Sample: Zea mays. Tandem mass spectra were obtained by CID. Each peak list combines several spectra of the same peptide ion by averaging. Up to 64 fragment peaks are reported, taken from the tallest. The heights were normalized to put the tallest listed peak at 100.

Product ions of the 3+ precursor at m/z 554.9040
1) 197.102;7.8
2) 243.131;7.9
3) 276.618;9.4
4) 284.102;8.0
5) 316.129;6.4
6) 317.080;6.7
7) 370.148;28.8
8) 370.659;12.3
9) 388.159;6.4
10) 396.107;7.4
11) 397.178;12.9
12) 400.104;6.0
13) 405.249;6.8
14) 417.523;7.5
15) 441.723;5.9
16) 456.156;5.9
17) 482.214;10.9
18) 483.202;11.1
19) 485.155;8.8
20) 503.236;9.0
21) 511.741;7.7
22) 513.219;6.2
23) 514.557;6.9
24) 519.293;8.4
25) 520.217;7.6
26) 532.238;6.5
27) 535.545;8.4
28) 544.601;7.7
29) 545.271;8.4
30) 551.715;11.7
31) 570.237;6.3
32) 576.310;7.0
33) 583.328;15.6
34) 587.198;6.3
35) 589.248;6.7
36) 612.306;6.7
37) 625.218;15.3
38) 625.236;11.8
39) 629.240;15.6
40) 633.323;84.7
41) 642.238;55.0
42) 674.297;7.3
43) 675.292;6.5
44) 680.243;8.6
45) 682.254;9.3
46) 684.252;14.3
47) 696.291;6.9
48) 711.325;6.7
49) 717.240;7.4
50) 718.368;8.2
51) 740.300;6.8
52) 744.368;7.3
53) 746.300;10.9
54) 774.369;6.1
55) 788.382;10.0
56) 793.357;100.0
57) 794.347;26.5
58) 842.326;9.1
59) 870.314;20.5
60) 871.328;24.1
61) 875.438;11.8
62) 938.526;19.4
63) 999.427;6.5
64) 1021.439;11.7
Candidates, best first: {"WSHAC[Carbamidomethyl]PMC[Carbamidomethyl]GGSWVK": "99%"}
Mods: carbamidomethylation on C5 and carbamidomethylation on C8
Theoretical neutral mass: 1661.6901 Da
Intensity explained: 43%
Marked peaks:
1) 197.102;7.8 "?"
2) 243.131;7.9 "?"
3) 276.618;9.4 "?"
4) 284.102;8.0 "?"
5) 316.129;6.4 "?"
6) 317.080;6.7 "?"
7) 370.148;28.8 "b6 2+"
8) 370.659;12.3 "?"
9) 388.159;6.4 "int. GGSW"
10) 396.107;7.4 "?"
11) 397.178;12.9 "y7 2+"
12) 400.104;6.0 "?"
13) 405.249;6.8 "?"
14) 417.523;7.5 "?"
15) 441.723;5.9 "?"
16) 456.156;5.9 "int. SHAC[Carbamidomethyl]"
17) 482.214;10.9 "b4"
18) 483.202;11.1 "?"
19) 485.155;8.8 "?"
20) 503.236;9.0 "?"
21) 511.741;7.7 "?"
22) 513.219;6.2 "?"
23) 514.557;6.9 "?"
24) 519.293;8.4 "y4"
25) 520.217;7.6 "?"
26) 532.238;6.5 "?"
27) 535.545;8.4 "?"
28) 544.601;7.7 "?"
29) 545.271;8.4 "?"
30) 551.715;11.7 "?"
31) 570.237;6.3 "?"
32) 576.310;7.0 "y5"
33) 583.328;15.6 "?"
34) 587.198;6.3 "?"
35) 589.248;6.7 "?"
36) 612.306;6.7 "?"
37) 625.218;15.3 "?"
38) 625.236;11.8 "?"
39) 629.240;15.6 "?"
40) 633.323;84.7 "y6"
41) 642.238;55.0 "b5"
42) 674.297;7.3 "?"
43) 675.292;6.5 "?"
44) 680.243;8.6 "?"
45) 682.254;9.3 "?"
46) 684.252;14.3 "?"
47) 696.291;6.9 "?"
48) 711.325;6.7 "?"
49) 717.240;7.4 "?"
50) 718.368;8.2 "?"
51) 740.300;6.8 "?"
52) 744.368;7.3 "?"
53) 746.300;10.9 "?"
54) 774.369;6.1 "?"
55) 788.382;10.0 "?"
56) 793.357;100.0 "y7"
57) 794.347;26.5 "?"
58) 842.326;9.1 "a7"
59) 870.314;20.5 "b7"
60) 871.328;24.1 "?"
61) 875.438;11.8 "?"
62) 938.526;19.4 "?"
63) 999.427;6.5 "?"
64) 1021.439;11.7 "y9"